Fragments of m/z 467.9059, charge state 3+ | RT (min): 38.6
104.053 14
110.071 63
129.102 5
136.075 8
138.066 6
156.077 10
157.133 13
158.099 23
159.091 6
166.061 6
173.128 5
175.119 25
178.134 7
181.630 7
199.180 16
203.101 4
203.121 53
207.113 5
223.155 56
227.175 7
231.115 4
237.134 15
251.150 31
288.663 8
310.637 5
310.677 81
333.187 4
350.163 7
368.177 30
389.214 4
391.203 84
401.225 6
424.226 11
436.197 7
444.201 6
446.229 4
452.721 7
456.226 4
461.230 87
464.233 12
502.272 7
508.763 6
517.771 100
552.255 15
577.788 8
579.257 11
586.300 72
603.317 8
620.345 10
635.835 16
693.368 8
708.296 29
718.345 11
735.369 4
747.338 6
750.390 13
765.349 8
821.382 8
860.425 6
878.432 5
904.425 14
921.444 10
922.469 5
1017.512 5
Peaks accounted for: 517.771 (y8²⁺), 461.230 (y7²⁺), 391.203 (y9³⁺), 310.677 (y5²⁺), 586.300 (y9²⁺), 110.071 (Imm-H), 203.121 (a2), 251.150 (y4-H2O²⁺), 368.177 (b3), 175.119 (y1), 635.835 (y10²⁺), 237.134 (int VH), 552.255 (int HIWD), 104.053 (Imm-M), 904.425 (y7-NH3), 718.345 (y6-NH3), 424.226 (y10³⁺), 921.444 (y7), 620.345 (y5), 577.788 (y9-NH3²⁺), 603.317 (y5-NH3), 502.272 (y4-NH3), 350.163 (b3-H2O), 159.091 (Imm-W), 401.225 (y3-NH3), 508.763 (y8-H2O²⁺), 1017.512 (y8-NH3), 231.115 (b2), 735.369 (y6), 203.101 (int TT)
Putative peptide: MVHIWDTTSRR
ID confidence: 0.99
Molecular formula: C60H96N20O17S
Explained intensity: 71%
Bonds covered: 7 of 10
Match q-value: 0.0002
Order not shown by the fragments: T7-R10

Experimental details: The sample is from Arabidopsis thaliana. Sample conditions: genotype: DCS3 overexpression (HA tag); treatment: immunoprecipitation bait DCS3 (HA tag). Enzyme used for proteolysis: trypsin. Data were collected with HCD fragmentation on Orbitrap Fusion.